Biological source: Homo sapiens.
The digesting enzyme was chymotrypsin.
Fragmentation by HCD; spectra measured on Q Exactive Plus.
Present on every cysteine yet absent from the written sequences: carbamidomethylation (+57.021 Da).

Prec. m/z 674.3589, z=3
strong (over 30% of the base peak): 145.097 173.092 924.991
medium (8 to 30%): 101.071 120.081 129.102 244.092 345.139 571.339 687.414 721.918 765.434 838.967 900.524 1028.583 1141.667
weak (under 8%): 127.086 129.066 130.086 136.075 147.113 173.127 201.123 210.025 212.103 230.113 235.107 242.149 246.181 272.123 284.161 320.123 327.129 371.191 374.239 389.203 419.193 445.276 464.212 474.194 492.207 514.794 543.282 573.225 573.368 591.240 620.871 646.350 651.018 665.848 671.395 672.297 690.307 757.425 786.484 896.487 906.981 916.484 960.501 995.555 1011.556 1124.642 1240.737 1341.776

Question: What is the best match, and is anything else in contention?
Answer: TAGDFSTTVIQNVNKAQVK
Confidence: 99%

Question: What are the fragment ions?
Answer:
- 101.071: imm(Q)
- 120.081: imm(F)
- 129.066: internal AG
- 129.102: y1-H2O+
- 130.086: y1-NH3+
- 145.097: a2+
- 147.113: y1+
- 173.092: b2+
- 173.127: internal TV-CO
- 201.123: internal TV
- 212.103: b3-H2O+
- 230.113: b3+
- 235.107: internal FS
- 242.149: internal IQ
- 244.092: internal AGD
- 246.181: y2+
- 320.123: internal GDF
- 327.129: b4-H2O+
- 345.139: b4+
- 374.239: y3+
- 389.203: internal STTV
- 445.276: y4+
- 464.212: a5+
- 474.194: b5-H2O+
- 492.207: b5+
- 514.794: y9++
- 571.339: y10++
- 573.368: y5+
- 620.871: y11++
- 671.395: y12++
- 687.414: y6+
- 721.918: y13++
- 765.434: y14++
- 786.484: y7+
- 838.967: y15++
- 896.487: y16++
- 900.524: y8+
- 916.484: y17-NH3++
- 924.991: y17++
- 1011.556: y9-NH3+
- 1028.583: y9+
- 1124.642: y10-NH3+
- 1141.667: y10+
- 1240.737: y11+
- 1341.776: y12+